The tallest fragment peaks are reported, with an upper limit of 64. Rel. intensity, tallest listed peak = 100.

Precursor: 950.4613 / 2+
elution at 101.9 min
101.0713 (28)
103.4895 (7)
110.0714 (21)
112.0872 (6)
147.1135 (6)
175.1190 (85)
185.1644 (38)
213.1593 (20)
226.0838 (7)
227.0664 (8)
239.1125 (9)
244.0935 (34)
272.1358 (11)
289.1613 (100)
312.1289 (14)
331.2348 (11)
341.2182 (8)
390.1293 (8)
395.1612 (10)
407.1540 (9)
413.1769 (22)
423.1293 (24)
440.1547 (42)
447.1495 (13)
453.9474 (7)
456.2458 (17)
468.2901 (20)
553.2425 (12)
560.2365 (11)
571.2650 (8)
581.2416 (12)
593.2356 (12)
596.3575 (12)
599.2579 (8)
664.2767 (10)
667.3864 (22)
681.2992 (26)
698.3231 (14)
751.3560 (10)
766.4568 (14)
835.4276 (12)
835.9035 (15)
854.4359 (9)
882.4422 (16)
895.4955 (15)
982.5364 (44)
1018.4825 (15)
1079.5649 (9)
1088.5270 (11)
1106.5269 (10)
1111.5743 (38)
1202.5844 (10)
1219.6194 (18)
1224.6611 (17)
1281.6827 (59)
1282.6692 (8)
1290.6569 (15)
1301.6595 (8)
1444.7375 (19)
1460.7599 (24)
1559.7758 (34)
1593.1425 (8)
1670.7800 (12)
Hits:
1. SSHTWVALSHIAGLC(triox)NR: 90%
Elemental formula: C80H126N26O26S | Monoisotopic mass: 1898.9057 Da | Explained intensity: 49% | Backbone bonds with an ion: 12 of 16 | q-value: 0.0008 | Protein's organism: Mus musculus | Neutral mass: 1898.908 Da | Residues the ladder does not order: S1-H3, A7-L8, S9-H10
Explained peaks:
101.0713 (28) <?>
103.4895 (7) <?>
110.0714 (21) <immonium H>
112.0872 (6) <immonium R-NH3>
147.1135 (6) <?>
175.1190 (85) <y1>
185.1644 (38) <?>
213.1593 (20) <?>
226.0838 (7) <?>
227.0664 (8) <?>
239.1125 (9) <int. HT>
244.0935 (34) <?>
272.1358 (11) <y2-NH3>
289.1613 (100) <y2>
312.1289 (14) <b3>
331.2348 (11) <?>
341.2182 (8) <?>
390.1293 (8) <?>
395.1612 (10) <b4-H2O>
407.1540 (9) <?>
413.1769 (22) <b4>
423.1293 (24) <y3-NH3>
440.1547 (42) <y3>
447.1495 (13) <?>
453.9474 (7) <?>
456.2458 (17) <?>
468.2901 (20) <?>
553.2425 (12) <y4>
560.2365 (11) <?>
571.2650 (8) <a5>
581.2416 (12) <b5-H2O>
593.2356 (12) <y5-NH3>
596.3575 (12) <?>
599.2579 (8) <b5>
664.2767 (10) <y6-NH3>
667.3864 (22) <?>
681.2992 (26) <y6>
698.3231 (14) <b6>
751.3560 (10) <b7-H2O>
766.4568 (14) <?>
835.4276 (12) <?>
835.9035 (15) <?>
854.4359 (9) <?>
882.4422 (16) <b8>
895.4955 (15) <?>
982.5364 (44) <?>
1018.4825 (15) <y9>
1079.5649 (9) <?>
1088.5270 (11) <b10-H2O>
1106.5269 (10) <b10>
1111.5743 (38) <?>
1202.5844 (10) <y11>
1219.6194 (18) <b11>
1224.6611 (17) <?>
1281.6827 (59) <?>
1282.6692 (8) <?>
1290.6569 (15) <b12>
1301.6595 (8) <y12>
1444.7375 (19) <?>
1460.7599 (24) <b14>
1559.7758 (34) <?>
1593.1425 (8) <?>
1670.7800 (12) <?>

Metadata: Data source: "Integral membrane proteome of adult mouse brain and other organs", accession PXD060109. Derived from Mus musculus. Conditions of this sample: genotype: wild type; material: forebrain; extract: integral membrane fraction (carbonate-extracted); time: adult. Protease: trypsin.